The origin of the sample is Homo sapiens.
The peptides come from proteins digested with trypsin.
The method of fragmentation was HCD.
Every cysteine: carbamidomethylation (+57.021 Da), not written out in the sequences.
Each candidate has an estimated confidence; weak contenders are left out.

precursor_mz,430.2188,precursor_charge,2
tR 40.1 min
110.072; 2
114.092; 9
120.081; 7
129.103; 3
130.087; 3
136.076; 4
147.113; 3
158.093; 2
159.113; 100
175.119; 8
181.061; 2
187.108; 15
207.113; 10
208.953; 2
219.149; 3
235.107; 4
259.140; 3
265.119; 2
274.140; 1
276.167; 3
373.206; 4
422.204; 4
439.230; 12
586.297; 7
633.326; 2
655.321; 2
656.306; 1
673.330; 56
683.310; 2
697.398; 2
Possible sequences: {"SVSFYTR": "99%"}
Elemental formula: C39H58N10O12 | Monoisotopic mass: 858.4236 Da | Error: -0.6 ppm | Intensity explained: 87% | Bond coverage: 5 of 6 | Protein: Presenilin-1 (PSEN1, P49768) | Protein positions: 102-108 | Species: Homo sapiens | Observed mass: 858.423 Da
Interpreted peaks:
110.072; 2 = unassigned
114.092; 9 = unassigned
120.081; 7 = imm F
129.103; 3 = unassigned
130.087; 3 = unassigned
136.076; 4 = imm Y
147.113; 3 = unassigned
158.093; 2 = y1-NH3+
159.113; 100 = a2+
175.119; 8 = y1+
181.061; 2 = unassigned
187.108; 15 = b2+
207.113; 10 = int SF-CO
208.953; 2 = unassigned
219.149; 3 = unassigned
235.107; 4 = int SF
259.140; 3 = y2-NH3+
265.119; 2 = int YT
274.140; 1 = b3+
276.167; 3 = y2+
373.206; 4 = unassigned
422.204; 4 = y3-NH3+
439.230; 12 = y3+
586.297; 7 = y4+
633.326; 2 = unassigned
655.321; 2 = y5-H2O+
656.306; 1 = y5-NH3+
673.330; 56 = y5+
683.310; 2 = unassigned
697.398; 2 = unassigned